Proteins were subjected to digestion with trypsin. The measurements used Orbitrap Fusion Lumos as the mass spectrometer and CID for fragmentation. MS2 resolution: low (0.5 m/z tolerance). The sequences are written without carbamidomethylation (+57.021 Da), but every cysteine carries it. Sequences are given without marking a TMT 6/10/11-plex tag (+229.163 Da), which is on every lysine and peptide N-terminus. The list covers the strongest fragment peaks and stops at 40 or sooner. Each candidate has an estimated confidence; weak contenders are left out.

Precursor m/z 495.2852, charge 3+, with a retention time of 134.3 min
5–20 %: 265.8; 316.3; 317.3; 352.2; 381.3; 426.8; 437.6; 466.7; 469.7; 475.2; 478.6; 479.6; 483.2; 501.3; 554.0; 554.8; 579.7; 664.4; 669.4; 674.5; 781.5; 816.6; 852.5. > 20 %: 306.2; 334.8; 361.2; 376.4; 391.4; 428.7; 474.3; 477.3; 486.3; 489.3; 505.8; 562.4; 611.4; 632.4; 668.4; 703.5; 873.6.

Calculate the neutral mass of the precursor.
(m/z − 1.00728) × 3 = 1482.834 Da.

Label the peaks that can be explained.
361.2 y(2); 474.3 y(3); 611.4 y(4); 306.2 y(4)(2+); 668.4 y(5); 334.8 y(5)(2+); 781.5 y(6); 391.4 y(6)(2+); 852.5 y(7); 426.8 y(7)(2+); 501.3 b(3); 632.4 b(4); 703.5 b(5); 352.2 b(5)(2+); 816.6 b(6); 873.6 b(7); 437.6 b(7)(2+); 505.8 b(8)(2+); 562.4 b(9)(2+) or y(10)-H2O(2+); 489.3 parent-H2O(3+); 475.2 y(3)+i; 669.4 y(5)+i

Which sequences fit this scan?
1. LTGMALGHLWR	0.99

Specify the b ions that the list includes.
b3, b4, b5, b6, b7 and b8.

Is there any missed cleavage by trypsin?
None were missed.

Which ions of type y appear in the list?
y2, y3, y4, y5, y6 and y7.

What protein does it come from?
NLR family CARD domain-containing protein 3 (NLRC3, Q7RTR2), residues 334 to 344.